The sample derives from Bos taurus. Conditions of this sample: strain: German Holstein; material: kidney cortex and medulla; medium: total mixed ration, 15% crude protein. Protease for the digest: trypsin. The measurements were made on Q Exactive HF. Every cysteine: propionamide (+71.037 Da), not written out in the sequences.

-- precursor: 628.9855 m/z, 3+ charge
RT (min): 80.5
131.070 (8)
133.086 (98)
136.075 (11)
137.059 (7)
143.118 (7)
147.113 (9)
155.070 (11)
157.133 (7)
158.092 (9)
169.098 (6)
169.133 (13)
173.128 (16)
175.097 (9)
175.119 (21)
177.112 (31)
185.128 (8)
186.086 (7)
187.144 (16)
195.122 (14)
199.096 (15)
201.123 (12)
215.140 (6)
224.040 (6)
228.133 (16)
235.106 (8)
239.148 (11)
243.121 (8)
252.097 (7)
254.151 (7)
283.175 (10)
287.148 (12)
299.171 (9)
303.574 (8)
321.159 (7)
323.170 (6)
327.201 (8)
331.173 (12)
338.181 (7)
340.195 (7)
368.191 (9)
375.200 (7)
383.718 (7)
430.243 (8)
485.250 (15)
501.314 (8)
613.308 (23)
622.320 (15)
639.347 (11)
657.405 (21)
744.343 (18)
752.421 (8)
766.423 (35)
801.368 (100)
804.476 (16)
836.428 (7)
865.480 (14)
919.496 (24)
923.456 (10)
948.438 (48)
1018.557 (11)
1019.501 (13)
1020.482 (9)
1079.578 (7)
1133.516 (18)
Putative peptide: NGPVSIAINAFGMQFYR
Confidence in the match: 99%
PTMs: none
Precursor error: -0.3 ppm
Intensity explained: 40%
Cleavages seen: 10 of 16
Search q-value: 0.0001
Protein: Cathepsin F (CTSF, Q0VCU3)
Location: 373-389
Measured neutral mass: 1883.935 Da
Order taken from the database: N1-V4, S5-A7, N9-A10
Identified fragments:
imm(Y) 136.08
y1-NH3 158.09
y1 175.12
b3-NH3 252.10
int. GPV 254.15
int. AIN 299.17
y2-NH3 321.16
y2 338.18
a4 340.20
b4 368.19
y3 485.25
y4 613.31
b7-NH3 622.32
b7 639.35
y5 744.34
b8 752.42
y6 801.37
b10-H2O 919.50
y7 948.44
y9 1133.52